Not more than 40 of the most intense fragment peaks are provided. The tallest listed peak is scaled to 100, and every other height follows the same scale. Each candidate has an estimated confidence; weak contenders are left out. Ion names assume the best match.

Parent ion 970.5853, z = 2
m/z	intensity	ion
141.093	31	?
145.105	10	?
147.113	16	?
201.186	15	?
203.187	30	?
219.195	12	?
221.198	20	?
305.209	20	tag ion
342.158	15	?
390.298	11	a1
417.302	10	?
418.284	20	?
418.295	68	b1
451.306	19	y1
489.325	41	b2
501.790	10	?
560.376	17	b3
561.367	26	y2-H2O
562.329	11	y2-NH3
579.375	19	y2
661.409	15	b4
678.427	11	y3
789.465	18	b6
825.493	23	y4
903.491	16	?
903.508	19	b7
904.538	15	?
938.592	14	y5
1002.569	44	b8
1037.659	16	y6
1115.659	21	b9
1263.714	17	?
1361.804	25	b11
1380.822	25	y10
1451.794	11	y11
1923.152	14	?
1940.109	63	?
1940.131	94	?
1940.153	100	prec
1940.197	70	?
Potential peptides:
1. (+304.21)-IAATGANVLFVQK(+304.21): near certain, 99%
Formula: C75[13C]14H150N22[15N]2O23; Theoretical neutral mass: 1939.1716 Da; Error: -8.0 ppm; From protein: Thermosome subunit (TEU_07875, A0A097QUV3); Position in protein: 283-295; Organism: Thermococcus eurythermalis; Neutral mass: 1939.156 Da; Order not fixed by the main ion series: G5-A6

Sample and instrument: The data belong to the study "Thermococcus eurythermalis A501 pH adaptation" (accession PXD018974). Taxon: Thermococcus eurythermalis. The proteome of the piezophilic hyperthermophilic archaeon Thermococcus eurythermalis A501 was profiled to study cross-stress adaptation. This dataset covers pH adaptation: cells grown at low pH (pH 4) or high pH (pH 9), compared with optimal conditions (85°C, pH 7, 2.3% NaCl), with four replicate cultures per condition quantified by 8-plex iTRAQ. Experimental condition: strain: A501; material: cells; medium: Thermococcales rich medium; time: mid-exponential phase; mixed conditions: pH 4, pH 7 (control), pH 9; genome: CP008887-CP008888. The peptides result from digestion with trypsin. Instrument: TripleTOF 5600.